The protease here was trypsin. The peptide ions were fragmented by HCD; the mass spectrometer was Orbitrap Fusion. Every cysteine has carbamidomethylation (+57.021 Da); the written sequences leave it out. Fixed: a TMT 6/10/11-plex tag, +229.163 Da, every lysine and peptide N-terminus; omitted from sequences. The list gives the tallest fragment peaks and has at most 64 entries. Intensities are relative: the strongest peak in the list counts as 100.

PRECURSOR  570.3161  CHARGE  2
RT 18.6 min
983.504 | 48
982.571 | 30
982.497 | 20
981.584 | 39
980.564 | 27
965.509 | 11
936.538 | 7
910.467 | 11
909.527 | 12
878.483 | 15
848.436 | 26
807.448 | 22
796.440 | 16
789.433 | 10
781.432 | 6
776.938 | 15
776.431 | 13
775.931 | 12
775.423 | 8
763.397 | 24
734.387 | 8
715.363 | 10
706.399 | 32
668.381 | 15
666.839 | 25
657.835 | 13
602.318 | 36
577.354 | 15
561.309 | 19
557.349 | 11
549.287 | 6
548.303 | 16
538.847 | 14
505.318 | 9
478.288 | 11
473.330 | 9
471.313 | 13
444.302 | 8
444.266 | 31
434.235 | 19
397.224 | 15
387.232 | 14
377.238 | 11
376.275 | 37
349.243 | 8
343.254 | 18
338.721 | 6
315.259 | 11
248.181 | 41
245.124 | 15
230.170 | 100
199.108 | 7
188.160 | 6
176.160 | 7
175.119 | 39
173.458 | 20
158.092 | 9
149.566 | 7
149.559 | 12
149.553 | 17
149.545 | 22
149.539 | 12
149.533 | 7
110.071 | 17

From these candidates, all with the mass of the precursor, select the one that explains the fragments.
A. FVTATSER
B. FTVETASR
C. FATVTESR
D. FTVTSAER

(B)

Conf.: 99%
Annotated peaks: 158.092 y(1)-17 | 175.119 y(1) | 230.170 whole tag | 245.124 y(2)-17 | 349.243 a(1) | 377.238 b(1) | 434.235 y(4) | 478.288 b(2) | 561.309 precursor-18^2 | 577.354 b(3) | 706.399 b(4) | 763.397 y(7) | 789.433 b(5)-18 | 807.448 b(5) | 878.483 b(6) | 965.509 b(7)